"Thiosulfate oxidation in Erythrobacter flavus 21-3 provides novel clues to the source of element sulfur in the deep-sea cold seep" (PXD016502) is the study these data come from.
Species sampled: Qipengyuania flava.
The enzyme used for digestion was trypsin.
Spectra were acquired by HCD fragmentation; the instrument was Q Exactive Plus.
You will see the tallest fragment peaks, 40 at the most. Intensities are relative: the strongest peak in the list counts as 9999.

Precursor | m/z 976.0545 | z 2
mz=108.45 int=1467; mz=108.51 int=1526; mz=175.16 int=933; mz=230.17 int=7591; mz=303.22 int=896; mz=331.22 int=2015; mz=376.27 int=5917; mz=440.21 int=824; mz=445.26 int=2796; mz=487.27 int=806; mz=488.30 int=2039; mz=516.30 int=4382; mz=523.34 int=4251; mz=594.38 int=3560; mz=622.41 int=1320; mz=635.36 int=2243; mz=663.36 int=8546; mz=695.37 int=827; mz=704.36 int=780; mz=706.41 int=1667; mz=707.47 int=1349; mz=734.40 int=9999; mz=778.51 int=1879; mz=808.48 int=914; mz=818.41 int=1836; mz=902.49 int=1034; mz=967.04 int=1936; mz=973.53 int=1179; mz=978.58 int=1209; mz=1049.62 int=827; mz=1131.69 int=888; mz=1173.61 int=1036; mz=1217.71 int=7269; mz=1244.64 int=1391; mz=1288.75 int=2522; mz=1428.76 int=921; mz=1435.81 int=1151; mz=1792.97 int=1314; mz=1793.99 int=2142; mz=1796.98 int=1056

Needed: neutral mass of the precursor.
Neutral mass: 1950.094 Da; formula: (m/z − 1.00728) × 2.

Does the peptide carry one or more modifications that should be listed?
Yes. Present: a TMT 6/10/11-plex tag on the N-terminus and a TMT 6/10/11-plex tag on K15.

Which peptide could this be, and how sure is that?
(tmt)-TNAFAPAAAEALAFK(tmt)
Estimated confidence: 0.99

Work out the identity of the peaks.
734.40 b5; 663.36 b4; 230.17 cleaved tag; 1217.71 y10; 376.27 y1; 516.30 b3; 523.34 y2; 594.38 y3; 445.26 b2; 1288.75 y11; 488.30 a3; 331.22 b1; 967.04 prec-H2O²⁺; 778.51 y5; 706.41 a5; 1244.64 b11; 707.47 y4; 978.58 y7; 973.53 b8; 1435.81 y12; 1173.61 b10; 902.49 b7; 1428.76 b13; 303.22 a1; 1049.62 y8; 440.21 internal PAAAE

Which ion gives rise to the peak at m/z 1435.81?
It is y12 at m/z 1435.81: the last 12 residues (FAPAAAEALAFK), charge 1+.

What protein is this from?
Glutamate dehydrogenase (D0Y83_03835, A0A5P6N955), residues 715 to 729 (not unique: other genes encoding it, 1).

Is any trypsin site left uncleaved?
No missed sites.

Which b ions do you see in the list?
b1, b2, b3, b4, b5, b7, b8, b10, b11 and b13.